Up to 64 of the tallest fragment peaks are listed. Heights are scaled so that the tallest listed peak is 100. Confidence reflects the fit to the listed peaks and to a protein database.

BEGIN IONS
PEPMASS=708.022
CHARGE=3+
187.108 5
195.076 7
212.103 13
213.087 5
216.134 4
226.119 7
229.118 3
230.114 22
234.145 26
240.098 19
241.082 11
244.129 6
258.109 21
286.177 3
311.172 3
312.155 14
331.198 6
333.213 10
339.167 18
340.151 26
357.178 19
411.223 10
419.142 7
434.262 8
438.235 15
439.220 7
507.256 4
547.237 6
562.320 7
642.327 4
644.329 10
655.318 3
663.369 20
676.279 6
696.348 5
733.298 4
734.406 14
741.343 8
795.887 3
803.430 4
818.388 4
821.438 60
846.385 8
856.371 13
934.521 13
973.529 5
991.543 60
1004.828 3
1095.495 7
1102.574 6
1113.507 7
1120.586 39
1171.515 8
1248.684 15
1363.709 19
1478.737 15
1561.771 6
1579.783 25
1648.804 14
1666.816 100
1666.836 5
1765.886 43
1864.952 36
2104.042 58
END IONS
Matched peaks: y2 +SK 234.15, y3 +V 333.21, y4 +T 434.26, y5 +Q 562.32, y6 +T 663.37, y7 +A 734.41, y8 +S 821.44, y8 2+ 411.22, y9 +L 934.52, y10 +G 991.54, y11 +E 1120.59, y12 +K 1248.68, y13 +D 1363.71, y14 +D 1478.74, y15 +T 1579.78, y16 +S 1666.82, y17 +V 1765.89, y18 +V 1864.95, b2 +QE 258.11, b3 +V 357.18, b6 +VST 644.33, y2-H2O 216.13, y8-H2O 803.43, y10-H2O 973.53, y11-H2O 1102.57, y15-H2O 1561.77, y16-H2O 1648.80, b2-H2O 240.10, b2-NH3 241.08, b3-H2O 339.17, b3-NH3 340.15, b4-H2O 438.24, b4-NH3 439.22, b7-H2O 741.34, b8-H2O 856.37, b10-H2O 1113.51, b11-NH3 1171.52, a2 230.11, internal VS 187.11, internal EV 229.12, internal DK 244.13, internal VVS 286.18, internal STDD 419.14
First choice: QEVVSTDDKEGLSATQTVSK (confidence 99%)
PTMs: none
Molecular formula: C87H148N24O37
Theoretical neutral mass: 2121.0437 Da
Intensity explained: 82%
Bonds covered: 17 of 19
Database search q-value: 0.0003
Species: Saccharomyces cerevisiae
Precursor neutral mass: 2121.044 Da
Stretches of unproven order: Q1-E2, S19-K20

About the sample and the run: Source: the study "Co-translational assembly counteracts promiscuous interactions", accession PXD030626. Species of origin: Saccharomyces cerevisiae. Experimental condition: material: affinity pull-down eluate. Protease for the digest: trypsin. The instrument was Orbitrap Fusion Lumos. These are deconvoluted peaks, so an ion of higher charge, the precursor included, can appear at its 1+ m/z.